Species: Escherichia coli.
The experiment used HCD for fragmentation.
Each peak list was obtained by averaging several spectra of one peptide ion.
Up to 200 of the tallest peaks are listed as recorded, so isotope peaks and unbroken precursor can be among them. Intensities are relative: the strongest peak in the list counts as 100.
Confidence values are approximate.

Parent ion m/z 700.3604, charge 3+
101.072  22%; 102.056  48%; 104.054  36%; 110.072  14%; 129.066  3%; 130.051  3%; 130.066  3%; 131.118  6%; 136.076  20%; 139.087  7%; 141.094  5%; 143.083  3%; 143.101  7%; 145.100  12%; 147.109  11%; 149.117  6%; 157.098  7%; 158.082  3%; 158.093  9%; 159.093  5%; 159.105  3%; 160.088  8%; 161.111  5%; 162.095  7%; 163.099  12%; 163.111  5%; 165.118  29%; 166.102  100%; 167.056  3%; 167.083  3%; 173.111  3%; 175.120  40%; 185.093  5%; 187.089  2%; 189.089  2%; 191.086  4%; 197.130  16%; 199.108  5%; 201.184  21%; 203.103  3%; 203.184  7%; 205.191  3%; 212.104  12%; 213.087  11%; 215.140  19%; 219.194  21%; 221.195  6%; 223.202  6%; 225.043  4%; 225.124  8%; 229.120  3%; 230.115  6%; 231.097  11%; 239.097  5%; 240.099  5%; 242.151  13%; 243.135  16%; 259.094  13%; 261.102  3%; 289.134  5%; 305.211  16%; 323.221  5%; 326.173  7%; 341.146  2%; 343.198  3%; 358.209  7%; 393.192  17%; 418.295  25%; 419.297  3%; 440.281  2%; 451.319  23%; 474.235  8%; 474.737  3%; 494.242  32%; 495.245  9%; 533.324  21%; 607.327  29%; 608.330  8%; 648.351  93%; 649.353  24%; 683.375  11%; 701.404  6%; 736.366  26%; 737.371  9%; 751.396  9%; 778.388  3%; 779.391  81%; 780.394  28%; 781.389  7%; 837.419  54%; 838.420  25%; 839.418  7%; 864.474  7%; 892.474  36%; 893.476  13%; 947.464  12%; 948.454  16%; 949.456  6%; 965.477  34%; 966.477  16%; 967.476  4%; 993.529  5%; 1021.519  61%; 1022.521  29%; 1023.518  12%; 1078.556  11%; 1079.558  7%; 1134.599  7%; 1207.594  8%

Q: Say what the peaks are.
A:
* 648.351 = b3
* 779.391 = b4
* 1021.519 = b6
* 837.419 = y7
* 102.056 = E immonium
* 175.120 = y1
* 892.474 = b5
* 104.054 = M immonium
* 965.477 = y8
* 494.242 = y4
* 607.327 = y5
* 1022.521 = b6 isotope
* 780.394 = b4 isotope
* 736.366 = y6
* 418.295 = b1
* 838.420 = y7 isotope
* 649.353 = b3 isotope
* 101.072 = Q immonium
* 533.324 = b2
* 215.140 = internal-IT
* 393.192 = y3
* 305.211 = intact tag
* 966.477 = y8 isotope
* 243.135 = internal-LE
* 948.454 = y8-NH3
* 197.130 = internal-IT-H2O
* 242.151 = internal-IQ
* 893.476 = b5 isotope
* 947.464 = y8-H2O
* 1023.518 = b6 2nd isotope
* 212.104 = internal-QT-H2O
* 1078.556 = y9
* 213.087 = internal-TE-H2O
* 231.097 = internal-TE
* 737.371 = y6 isotope
* 495.245 = y4 isotope
* 751.396 = a4
* 158.093 = y1-NH3
* 225.124 = internal-LE-H2O
* 1207.594 = y10
* 474.235 = y8-H2O++
* 608.330 = y5 isotope
* 864.474 = a5
* 839.418 = y7 2nd isotope
* 781.389 = b4 2nd isotope
* 1079.558 = y9 isotope
* 1134.599 = b7
* 230.115 = internal-QT
* 949.456 = y8-NH3 isotope
* 289.134 = y2-NH3
* 993.529 = a6
* 967.476 = y8 2nd isotope
* 419.297 = b1 isotope
* 474.737 = y8-H2O++ isotope
* 343.198 = internal-IQT
* 203.103 = internal-TE-CO
* 189.089 = internal-TS

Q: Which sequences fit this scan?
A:
1. [iTRAQ8plex]-LDDMLEIQTEITSMR (99%)